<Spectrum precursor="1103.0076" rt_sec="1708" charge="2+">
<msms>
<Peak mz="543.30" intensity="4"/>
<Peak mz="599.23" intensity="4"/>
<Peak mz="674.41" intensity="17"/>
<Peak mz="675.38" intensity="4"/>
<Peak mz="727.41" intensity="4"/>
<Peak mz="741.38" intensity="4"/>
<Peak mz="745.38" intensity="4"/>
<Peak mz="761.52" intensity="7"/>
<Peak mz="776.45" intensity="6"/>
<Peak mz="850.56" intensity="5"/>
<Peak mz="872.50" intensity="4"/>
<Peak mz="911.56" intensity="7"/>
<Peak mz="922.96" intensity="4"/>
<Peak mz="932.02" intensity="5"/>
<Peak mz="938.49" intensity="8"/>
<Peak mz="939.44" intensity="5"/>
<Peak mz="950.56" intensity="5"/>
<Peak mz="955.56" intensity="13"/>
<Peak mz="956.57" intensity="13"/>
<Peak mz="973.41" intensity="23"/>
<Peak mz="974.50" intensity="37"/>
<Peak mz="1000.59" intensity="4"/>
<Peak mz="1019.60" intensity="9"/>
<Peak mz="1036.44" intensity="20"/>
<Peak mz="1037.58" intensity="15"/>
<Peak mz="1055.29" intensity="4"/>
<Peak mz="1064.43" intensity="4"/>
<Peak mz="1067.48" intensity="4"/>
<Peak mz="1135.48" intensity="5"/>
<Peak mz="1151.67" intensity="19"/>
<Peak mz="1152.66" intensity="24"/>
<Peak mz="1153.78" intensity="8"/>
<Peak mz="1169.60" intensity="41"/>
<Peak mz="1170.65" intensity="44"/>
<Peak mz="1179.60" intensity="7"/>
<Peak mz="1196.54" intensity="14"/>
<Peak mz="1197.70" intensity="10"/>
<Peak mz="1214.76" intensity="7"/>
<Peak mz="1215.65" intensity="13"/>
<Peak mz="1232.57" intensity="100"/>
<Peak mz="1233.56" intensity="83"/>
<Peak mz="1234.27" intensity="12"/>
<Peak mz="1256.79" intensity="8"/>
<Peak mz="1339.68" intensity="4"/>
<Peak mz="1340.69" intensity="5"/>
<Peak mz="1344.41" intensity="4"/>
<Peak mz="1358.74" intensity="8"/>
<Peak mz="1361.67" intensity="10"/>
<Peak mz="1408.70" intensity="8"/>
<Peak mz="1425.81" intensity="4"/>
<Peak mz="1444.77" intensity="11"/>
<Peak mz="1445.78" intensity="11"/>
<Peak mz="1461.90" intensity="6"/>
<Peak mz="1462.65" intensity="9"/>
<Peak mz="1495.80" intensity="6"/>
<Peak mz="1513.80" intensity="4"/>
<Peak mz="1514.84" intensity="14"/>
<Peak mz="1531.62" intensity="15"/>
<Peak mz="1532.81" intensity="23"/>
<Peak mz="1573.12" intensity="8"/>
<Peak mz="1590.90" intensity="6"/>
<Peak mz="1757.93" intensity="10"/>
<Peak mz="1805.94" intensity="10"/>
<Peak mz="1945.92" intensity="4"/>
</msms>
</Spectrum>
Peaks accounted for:
- 674.41: y6
- 761.52: y7 +S
- 1036.44: y10 +STS
- 1135.48: y11 +V
- 1232.57: y12 +P
- 973.41: b9
- 1169.60: b11 +PV
- 1444.77: b14 +STS
- 1531.62: b15 +S
- 599.23: b6-NH3
- 727.41: b7-NH3
- 955.56: b9-H2O
- 1151.67: b11-H2O
- 1152.66: b11-NH3
- 1339.68: b13-H2O
- 1340.69: b13-NH3
- 1513.80: b15-H2O
- 675.38: y6 13C
- 1037.58: y10 13C
- 1153.78: b11-NH3 13C
- 1233.56: y12 13C
- 1445.78: b14 13C
Rank 1: GQSQSQQTQPVSTSSPQTSQN
Reliability: 90%
Also possible: none
Calculated monoisotopic mass: 2203.9941 Da
Cleavages seen: 5 of 20
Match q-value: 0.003
Termini: one end was not made by the enzyme

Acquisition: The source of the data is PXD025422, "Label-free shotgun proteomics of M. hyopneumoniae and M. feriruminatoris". Species listed for the study: Mesomycoplasma hyopneumoniae 232 and Mycoplasma feriruminatoris. The sample: strain: 232; material: cells; medium: Hayflick medium without glucose with 0.5% sodium pyruvate; time: 48 h growth. Protease used: trypsin. MS instrument: LTQ Orbitrap Velos | fragmentation: CID. Low-resolution MS/MS; allow 0.5 m/z on fragment masses.